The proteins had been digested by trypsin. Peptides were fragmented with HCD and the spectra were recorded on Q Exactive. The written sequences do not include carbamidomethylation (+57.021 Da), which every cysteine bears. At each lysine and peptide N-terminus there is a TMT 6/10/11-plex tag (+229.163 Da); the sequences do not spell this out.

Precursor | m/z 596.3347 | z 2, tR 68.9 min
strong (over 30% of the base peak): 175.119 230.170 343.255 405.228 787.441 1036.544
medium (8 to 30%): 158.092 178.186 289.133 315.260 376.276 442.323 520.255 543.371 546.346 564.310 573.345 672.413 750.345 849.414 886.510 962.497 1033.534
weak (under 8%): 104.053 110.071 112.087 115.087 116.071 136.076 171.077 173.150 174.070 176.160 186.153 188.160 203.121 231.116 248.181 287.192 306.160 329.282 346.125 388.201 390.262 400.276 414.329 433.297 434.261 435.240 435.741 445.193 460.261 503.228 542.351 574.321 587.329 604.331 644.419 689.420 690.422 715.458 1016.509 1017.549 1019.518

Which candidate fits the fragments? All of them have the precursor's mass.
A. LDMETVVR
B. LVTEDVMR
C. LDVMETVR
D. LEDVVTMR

Selected: B, LVTEDVMR. Matching the b and y ions to the spectrum gives 4 for A, 13 for B, 4 for C and 7 for D.

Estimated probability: 99%
Explained peaks: 175.119 is y1, 306.160 is y2, 405.228 is y3, 520.255 is y4, 750.345 is y6, 849.414 is y7, 343.255 is b1, 442.323 is b2, 543.371 is b3, 672.413 is b4, 787.441 is b5, 886.510 is b6, 1017.549 is b7, 158.092 is y1-NH3, 289.133 is y2-NH3, 388.201 is y3-NH3, 503.228 is y4-NH3, 315.260 is a1, 414.329 is a2, 644.419 is a4, 587.329 is p-H2O 2+, 203.121 is internal-VM-CO, 231.116 is internal-VM, 346.125 is internal-TED, 445.193 is internal-VTED, 104.053 is imm(M), 112.087 is imm(R-NH3), 230.170 is tag ion